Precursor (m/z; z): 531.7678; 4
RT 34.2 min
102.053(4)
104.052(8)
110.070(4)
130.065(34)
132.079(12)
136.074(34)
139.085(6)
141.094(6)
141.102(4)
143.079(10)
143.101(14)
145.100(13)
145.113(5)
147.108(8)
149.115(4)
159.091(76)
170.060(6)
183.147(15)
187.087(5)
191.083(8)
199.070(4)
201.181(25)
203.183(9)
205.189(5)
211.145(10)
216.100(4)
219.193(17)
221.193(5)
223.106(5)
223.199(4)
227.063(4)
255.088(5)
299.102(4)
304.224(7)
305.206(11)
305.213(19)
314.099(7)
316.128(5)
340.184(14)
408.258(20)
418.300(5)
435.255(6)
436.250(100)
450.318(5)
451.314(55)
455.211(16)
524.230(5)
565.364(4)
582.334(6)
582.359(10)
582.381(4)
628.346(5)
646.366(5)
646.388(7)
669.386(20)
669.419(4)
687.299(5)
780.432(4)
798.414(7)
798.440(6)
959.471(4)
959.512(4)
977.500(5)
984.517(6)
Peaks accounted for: 104.052 (imm M), 136.074 (imm Y), 159.091 (imm W), 183.147 (int(PL-CO)), 211.145 (int(PL)), 305.213 (cleaved tag), 316.128 (int(WE)), 340.184 (int(PLE)), 408.258 (a1), 436.250 (b1), 451.314 (y1), 455.211 (int(PLED)), 582.359 (y2), 646.388 (b3), 669.386 (y3), 780.432 (y4-H2O), 798.440 (y4), 959.471 (b6-H2O), 977.500 (b6), 984.517 (y5)
Ranked matches:
1. [+304.2054]-MPLEDSYWESMK[+304.2054] [0.99]
PTMs: an iTRAQ 8-plex tag on the N-terminus and an iTRAQ 8-plex tag on K12; Chemical formula: C81[13C]14H146N20[15N]2O28S2; Calculated mass: 2123.0529 Da; Precursor mass error: -5.1 ppm; Share of listed intensity explained: 57%; Measured neutral mass: 2123.042 Da; Order not fixed by the main ion series: P2-L3, E4-S6

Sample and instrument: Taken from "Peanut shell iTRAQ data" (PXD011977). organism=Arachis hypogaea. Digestion enzyme: trypsin. Instrument: TripleTOF 5600.